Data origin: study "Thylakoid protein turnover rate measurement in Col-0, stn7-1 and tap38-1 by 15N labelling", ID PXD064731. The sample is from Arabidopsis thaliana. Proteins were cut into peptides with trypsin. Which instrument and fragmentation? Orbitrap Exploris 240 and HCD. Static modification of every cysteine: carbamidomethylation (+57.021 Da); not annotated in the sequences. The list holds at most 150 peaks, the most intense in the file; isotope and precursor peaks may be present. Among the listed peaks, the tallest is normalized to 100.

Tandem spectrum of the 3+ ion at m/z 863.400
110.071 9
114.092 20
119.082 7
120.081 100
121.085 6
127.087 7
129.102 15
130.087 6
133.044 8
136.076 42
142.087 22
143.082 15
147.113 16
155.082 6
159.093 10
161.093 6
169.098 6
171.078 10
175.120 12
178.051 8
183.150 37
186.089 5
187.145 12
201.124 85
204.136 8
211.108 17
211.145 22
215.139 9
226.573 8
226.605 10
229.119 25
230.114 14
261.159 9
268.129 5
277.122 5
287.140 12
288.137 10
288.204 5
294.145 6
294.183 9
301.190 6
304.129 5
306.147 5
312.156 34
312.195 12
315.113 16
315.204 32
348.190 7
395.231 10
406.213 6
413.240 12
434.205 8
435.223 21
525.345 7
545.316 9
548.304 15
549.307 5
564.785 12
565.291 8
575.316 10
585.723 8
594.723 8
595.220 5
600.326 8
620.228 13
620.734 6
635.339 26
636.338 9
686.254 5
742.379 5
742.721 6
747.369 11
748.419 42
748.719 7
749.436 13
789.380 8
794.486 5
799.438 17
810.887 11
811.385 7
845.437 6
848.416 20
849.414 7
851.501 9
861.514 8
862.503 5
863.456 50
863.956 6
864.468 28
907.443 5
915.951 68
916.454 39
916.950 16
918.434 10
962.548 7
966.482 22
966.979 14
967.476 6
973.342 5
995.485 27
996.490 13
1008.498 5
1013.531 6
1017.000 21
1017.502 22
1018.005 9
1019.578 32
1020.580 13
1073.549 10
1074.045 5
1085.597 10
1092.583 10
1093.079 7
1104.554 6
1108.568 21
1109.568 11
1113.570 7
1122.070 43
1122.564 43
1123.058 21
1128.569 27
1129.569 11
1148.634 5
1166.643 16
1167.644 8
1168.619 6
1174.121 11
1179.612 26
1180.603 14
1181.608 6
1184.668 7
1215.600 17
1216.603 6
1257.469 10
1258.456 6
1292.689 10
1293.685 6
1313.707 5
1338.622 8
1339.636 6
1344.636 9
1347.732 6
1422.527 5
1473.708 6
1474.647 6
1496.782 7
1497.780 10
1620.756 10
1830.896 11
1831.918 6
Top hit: GPCPNCGTENTSFFGTILSISSGGK
Assignment confidence: confident, 99%
Modifications: only the fixed ones
Calculated monoisotopic mass: 2587.1683 Da
Matched intensity: 23%
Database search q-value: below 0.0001
Neutral mass: 2587.178 Da
Stretches of unproven order: G1-P2, P4-C6, G7-E9, N10-S12
Fragment assignments: 120.081 Imm-F | 121.085 Imm-F isotope | 127.087 a2 | 129.102 y1-H2O | 130.087 y1-NH3 | 133.044 Imm-C(cam) | 147.113 y1 | 155.082 b2 | 204.136 y2 | 261.159 y3 | 288.137 internal FGT-H2O | 306.147 internal FGT | 315.113 b3 | 348.190 y4 | 435.223 y5 | 548.304 y6 | 549.307 y6 isotope | 575.316 y12-NH3^2 | 635.339 y7 | 636.338 y7 isotope | 686.254 b6 | 748.419 y8 | 861.514 y9 | 962.548 y10 | 973.342 b9 | 1019.578 y11 | 1020.580 y11 isotope | 1148.634 y12-H2O | 1166.643 y12 | 1167.644 y12 isotope | 1257.469 b12-H2O | 1258.456 b12-NH3 | 1313.707 y13 | 1422.527 b13